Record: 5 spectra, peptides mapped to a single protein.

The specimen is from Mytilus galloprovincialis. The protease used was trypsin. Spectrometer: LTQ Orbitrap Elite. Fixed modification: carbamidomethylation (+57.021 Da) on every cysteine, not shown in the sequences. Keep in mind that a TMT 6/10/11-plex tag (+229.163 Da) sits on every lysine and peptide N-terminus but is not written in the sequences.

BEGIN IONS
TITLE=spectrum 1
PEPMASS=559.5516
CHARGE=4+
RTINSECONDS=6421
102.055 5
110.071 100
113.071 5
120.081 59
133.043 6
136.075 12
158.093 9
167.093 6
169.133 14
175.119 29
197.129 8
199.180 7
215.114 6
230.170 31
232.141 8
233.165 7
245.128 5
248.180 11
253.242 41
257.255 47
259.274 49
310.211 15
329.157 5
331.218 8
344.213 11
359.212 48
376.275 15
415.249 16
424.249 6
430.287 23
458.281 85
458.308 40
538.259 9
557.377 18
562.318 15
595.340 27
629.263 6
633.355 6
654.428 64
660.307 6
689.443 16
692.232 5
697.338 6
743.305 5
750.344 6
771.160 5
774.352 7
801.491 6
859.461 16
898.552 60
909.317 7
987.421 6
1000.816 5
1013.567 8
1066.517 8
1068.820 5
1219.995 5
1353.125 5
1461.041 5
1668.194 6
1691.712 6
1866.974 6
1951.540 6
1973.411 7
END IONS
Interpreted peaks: y1 +R 175.119; y2 +G 232.141; y4 +LI 458.308; y5 +V 557.377; y6 +P 654.428; y7 +F 801.491; y8 +P 898.552; y9 +D 1013.567; b1 +E 359.212; b2 +V 458.281; b3 +H 595.340; b8 1066.517; y1-NH3 158.093; y2-NH3 215.114; a1 331.218; a2 430.287; PV-CO internal 169.133; PV internal 197.129; PF internal 245.128; PVL internal 310.211; DGR internal 329.157; immonium E 102.055; immonium H 110.071; immonium F 120.081; intact tag 230.170
Matches:
1. EVHNANDGRDPFPVLIGR	confident

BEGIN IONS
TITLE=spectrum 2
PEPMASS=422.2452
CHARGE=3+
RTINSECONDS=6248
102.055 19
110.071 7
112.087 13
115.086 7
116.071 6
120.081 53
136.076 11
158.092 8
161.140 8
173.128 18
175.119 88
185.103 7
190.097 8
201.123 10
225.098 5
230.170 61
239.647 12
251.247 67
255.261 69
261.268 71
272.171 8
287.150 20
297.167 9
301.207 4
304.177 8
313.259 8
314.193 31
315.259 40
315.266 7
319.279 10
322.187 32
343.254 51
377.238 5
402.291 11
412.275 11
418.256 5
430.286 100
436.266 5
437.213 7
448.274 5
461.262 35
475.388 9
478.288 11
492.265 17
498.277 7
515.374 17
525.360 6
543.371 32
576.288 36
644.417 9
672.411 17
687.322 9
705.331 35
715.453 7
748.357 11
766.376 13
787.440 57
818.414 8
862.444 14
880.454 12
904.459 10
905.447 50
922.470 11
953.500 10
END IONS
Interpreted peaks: y1 +R 175.119; y3 +FR 478.288; y3++ 239.647; y7 922.470; b1 +I 343.254; b2 +S 430.286; b3 +L 543.371; b4 +E 672.411; b5 +D 787.440; y1-NH3 158.092; y2-NH3 314.193; y3-NH3 461.262; y4-NH3 576.288; y5-NH3 705.331; y6-NH3 818.414; y7-H2O 904.459; y7-NH3 905.447; b2-H2O 412.275; b3-H2O 525.360; a1 315.259; a2 402.291; a3 515.374; a4 644.417; SL-CO internal 173.128; SL internal 201.123; FR internal 304.177; immonium E 102.055; immonium R-NH3 112.087; immonium F 120.081; intact tag 230.170
Matches:
1. ISLEDFRR	confident

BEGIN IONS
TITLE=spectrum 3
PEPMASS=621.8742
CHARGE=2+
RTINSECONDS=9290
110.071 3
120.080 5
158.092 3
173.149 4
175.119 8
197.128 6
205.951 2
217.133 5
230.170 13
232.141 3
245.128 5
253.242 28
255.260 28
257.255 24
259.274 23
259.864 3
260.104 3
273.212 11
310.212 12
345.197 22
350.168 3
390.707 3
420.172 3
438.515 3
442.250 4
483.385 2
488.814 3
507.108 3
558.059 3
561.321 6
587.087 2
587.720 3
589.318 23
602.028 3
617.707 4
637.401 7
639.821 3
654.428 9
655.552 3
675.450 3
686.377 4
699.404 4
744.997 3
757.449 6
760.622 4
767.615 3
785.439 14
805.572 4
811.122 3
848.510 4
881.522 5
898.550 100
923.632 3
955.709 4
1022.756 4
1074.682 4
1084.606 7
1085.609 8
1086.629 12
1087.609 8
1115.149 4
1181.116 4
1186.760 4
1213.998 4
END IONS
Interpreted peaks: y1 +R 175.119; y2 +G 232.141; y6 654.428; y8 +PF 898.550; b1 +D 345.197; b2 +P 442.250; b3 +F 589.318; b4 +P 686.377; b5 +V 785.439; y1-NH3 158.092; y6-NH3 637.401; y8-NH3 881.522; a3 561.321; a5 757.449; PV internal 197.128; PF-CO internal 217.133; PF internal 245.128; PVL internal 310.212; immonium F 120.080; intact tag 230.170
Matches:
1. DPFPVLIGR	confident

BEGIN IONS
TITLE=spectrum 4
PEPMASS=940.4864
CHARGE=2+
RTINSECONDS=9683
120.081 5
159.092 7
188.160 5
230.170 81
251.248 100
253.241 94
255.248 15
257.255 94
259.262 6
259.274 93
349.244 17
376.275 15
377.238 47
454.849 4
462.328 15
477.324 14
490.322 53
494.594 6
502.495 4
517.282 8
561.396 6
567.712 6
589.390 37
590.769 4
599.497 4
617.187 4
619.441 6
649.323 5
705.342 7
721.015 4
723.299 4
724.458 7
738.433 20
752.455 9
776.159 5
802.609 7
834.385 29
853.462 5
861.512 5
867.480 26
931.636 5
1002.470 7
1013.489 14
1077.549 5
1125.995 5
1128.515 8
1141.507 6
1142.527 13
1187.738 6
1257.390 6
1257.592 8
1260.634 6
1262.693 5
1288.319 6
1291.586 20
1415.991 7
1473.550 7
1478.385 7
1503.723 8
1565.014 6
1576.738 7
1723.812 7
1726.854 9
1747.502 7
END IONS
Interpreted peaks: y1 +K 376.275; y2 +T 477.324; y4 +NF 738.433; y5 +D 853.462; y6 +C 1013.489; y7 +D 1128.515; y8 +Y 1291.586; y10 +LV 1503.723; b1 +F 377.238; b2 +L 490.322; b3 +V 589.390; b4 +Y 752.455; b5 +D 867.480; b7 +CD 1142.527; a1 349.244; a2 462.328; a3 561.396; a4 724.458; immonium F 120.081; intact tag 230.170
Matches:
1. FLVYDCDNFTK	confident

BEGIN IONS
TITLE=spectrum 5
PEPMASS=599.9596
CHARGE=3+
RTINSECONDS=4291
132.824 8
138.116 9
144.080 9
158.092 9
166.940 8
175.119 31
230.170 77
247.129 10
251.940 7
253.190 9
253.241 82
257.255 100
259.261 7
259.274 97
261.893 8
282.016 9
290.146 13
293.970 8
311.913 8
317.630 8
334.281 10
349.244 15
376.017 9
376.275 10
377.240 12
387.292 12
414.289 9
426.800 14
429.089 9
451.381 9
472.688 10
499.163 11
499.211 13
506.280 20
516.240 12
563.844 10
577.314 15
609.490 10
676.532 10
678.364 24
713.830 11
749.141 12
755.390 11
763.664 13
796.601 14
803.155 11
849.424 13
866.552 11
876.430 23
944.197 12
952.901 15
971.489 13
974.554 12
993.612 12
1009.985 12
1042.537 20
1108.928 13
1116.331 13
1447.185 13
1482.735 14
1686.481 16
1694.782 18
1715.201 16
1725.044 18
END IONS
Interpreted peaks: y1 +R 175.119; y2 +D 290.146; y4 +PE 516.240; b1 +F 377.240; b2 +E 506.280; b3 +A 577.314; b4 +T 678.364; y1-NH3 158.092; y4-NH3 499.211; b6-CH4SO 876.430; a1 349.244; intact tag 230.170
Matches:
1. FEATM[Oxidation]DSVRPEDR	confident

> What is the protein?
EF-hand domain-containing protein 1 (MGAL_10B034900, A0A8B6DR40).